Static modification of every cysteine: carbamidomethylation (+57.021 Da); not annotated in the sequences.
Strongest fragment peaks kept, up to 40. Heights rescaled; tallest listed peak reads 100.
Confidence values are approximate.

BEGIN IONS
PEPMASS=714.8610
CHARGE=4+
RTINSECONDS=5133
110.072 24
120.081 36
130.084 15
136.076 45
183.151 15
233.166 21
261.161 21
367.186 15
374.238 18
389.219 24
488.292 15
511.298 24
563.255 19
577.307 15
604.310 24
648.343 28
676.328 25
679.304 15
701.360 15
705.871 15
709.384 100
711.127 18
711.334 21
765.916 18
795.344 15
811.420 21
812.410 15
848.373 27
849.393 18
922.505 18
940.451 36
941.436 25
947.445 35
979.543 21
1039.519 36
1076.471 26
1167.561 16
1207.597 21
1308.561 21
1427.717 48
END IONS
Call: DGKFDLN[Deamidated]GVEYSLPINNGPNSLHGGLK - 85%
Elemental formula: C126H194N34O42
Mass error: +2.1 ppm
Explained intensity: 55%
Bond coverage: 12 of 26
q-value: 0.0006
Observed mass: 2855.415 Da
Fragment assignments:
imm. H 110.072
imm. F 120.081
y1-NH3 130.084
imm. Y 136.076
y4 374.238
y5 511.298
b5 563.255
y12++ 604.310
b6 676.328
y14++ 709.384
b13-H2O++ 711.334
y15++ 765.916
b8 848.373
y9 922.505
b9 947.445
y10 979.543
b10 1076.471
y12 1207.597
b12-H2O 1308.561

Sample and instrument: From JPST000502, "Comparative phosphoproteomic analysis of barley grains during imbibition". Sample conditions: organism: Hordeum vulgare; strain: Golden Promise; material: embryo; extract: phosphopeptide enrichment (HAMMOC, titania). Proteins were subjected to digestion with trypsin. The peptides were measured on TripleTOF 5600.